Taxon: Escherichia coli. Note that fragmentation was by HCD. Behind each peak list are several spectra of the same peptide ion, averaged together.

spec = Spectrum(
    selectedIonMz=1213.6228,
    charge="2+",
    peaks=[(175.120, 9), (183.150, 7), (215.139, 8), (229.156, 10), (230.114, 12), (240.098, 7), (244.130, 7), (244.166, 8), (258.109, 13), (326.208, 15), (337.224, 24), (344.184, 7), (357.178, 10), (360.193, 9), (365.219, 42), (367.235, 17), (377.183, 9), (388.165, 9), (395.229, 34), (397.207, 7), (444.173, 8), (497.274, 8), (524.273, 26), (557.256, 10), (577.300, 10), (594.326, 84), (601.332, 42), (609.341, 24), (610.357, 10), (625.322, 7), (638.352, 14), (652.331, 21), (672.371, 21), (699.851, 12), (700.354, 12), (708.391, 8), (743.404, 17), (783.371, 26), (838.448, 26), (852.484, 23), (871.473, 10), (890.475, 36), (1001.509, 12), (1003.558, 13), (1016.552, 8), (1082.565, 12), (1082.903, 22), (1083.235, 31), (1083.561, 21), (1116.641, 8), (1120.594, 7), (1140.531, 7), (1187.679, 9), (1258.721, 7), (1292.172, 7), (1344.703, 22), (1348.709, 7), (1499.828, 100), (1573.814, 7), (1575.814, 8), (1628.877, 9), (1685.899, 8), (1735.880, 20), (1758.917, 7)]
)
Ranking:
  Q(pyro)ALVEQM(ox)QPGSAALIFAAPEVTR - 0.99
Explained intensity: 39%; Bonds covered: 13 of 22; Source protein: Xaa-Pro aminopeptidase (pepP, P15034)
Assignments:
mz,ion
175.120,y1
230.114,int. SAA
240.098,int. EQ-H2O
258.109,int. EQ
357.178,int. VEQ
367.235,a4
395.229,b4
397.207,int. APEV
497.274,int. PGSAAL
524.273,b5
601.332,y5
652.331,b6
672.371,y6
743.404,y7
890.475,y8
1003.558,y9
1116.641,y10
1187.679,y11
1258.721,y12
1499.828,y15